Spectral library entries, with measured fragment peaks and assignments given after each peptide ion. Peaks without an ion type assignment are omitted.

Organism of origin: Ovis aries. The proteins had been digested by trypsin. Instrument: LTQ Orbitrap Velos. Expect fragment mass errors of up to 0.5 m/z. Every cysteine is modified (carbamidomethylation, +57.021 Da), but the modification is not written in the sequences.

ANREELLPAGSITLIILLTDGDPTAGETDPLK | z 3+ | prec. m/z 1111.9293
357.27; 9% = y3 or b6^2+
573.45; 10% = y5
676.91; 7% = b13^2+
713.54; 11% = b6
759.53; 14% = y7
790.27; 13% = b15^2+
826.51; 44% = b7
827.61; 12% = b7 M+1
830.57; 11% = y8
846.68; 9% = b16^2+
894.23; 7% = b17-H2O^2+
903.31; 17% = b17^2+
931.58; 7% = y9
960.00; 12% = b18^2+
994.74; 11% = b9
1028.61; 100% = y10
1029.71; 31% = y10 M+1
1067.84; 33% = b20^2+
1143.71; 25% = y11
1144.75; 10% = y11 M+1
1153.96; 22% = b22^2+
1200.68; 58% = y12
1201.81; 26% = y12 M+1
1254.81; 8% = y25^2+
1288.60; 13% = b25^2+
1297.73; 8% = y13-H2O
1315.71; 29% = y13
1352.90; 8% = b13
1416.71; 35% = y14
1417.60; 17% = y14 M+1
1432.15; 9% = b28^2+ or y28^2+
1465.98; 9% = b14
1467.05; 8% = b14 M+1
1594.68; 20% = b31^2+
1692.17; 11% = b16
Certainty: 99%

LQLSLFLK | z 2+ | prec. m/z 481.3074
225.14; 12% = b2-NH3
242.12; 38% = b2
260.21; 3% = y2
355.30; 8% = b3
407.42; 3% = y3
415.86; 4% = y7-H2O^2+
520.39; 4% = y4
607.45; 41% = y5
608.49; 4% = y5 M+1
720.51; 100% = y6
721.50; 17% = y6 M+1
831.59; 7% = y7-NH3
832.62; 2% = y7-NH3 M+1
848.61; 4% = y7
849.65; 1% = y7 M+1
Certainty: 99%

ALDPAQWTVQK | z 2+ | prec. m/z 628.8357
185.15; 7% = b2
257.27; 4% = y2-H2O
258.20; 6% = y2-NH3
275.22; 6% = y2
300.16; 25% = b3
374.27; 10% = y3
431.12; 9% = y7^2+
468.21; 8% = b5
475.39; 29% = y4
479.36; 60% = y8^2+
536.87; 50% = y9^2+
596.39; 23% = b6
643.51; 4% = y5-H2O
661.47; 37% = y5
782.48; 21% = b7
789.57; 23% = y6
860.49; 10% = y7
883.45; 7% = b8
939.55; 8% = y8-H2O
940.58; 9% = y8-NH3
957.63; 100% = y8
958.66; 9% = y8 M+1
982.68; 9% = b9
1072.69; 46% = y9
1073.74; 7% = y9 M+1
1110.67; 12% = b10
Certainty: 99%

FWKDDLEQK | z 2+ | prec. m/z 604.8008
257.18; 7% = y2-H2O
258.09; 15% = y2-NH3
275.15; 9% = y2
306.14; 30% = a2
334.12; 29% = b2
386.23; 7% = y3-H2O
517.36; 26% = y4
531.36; 16% = y8^2+
559.30; 6% = b4-H2O
577.22; 17% = b4
632.35; 18% = y5
633.50; 4% = y5 M+1
692.50; 12% = b5
729.48; 6% = y6-H2O
747.42; 69% = y6
748.48; 7% = y6 M+1
805.25; 9% = b6
806.43; 4% = b6 M+1
857.56; 7% = y7-H2O
875.55; 100% = y7
876.61; 9% = y7 M+1
934.49; 18% = b7
1062.62; 6% = b8
Certainty: 99%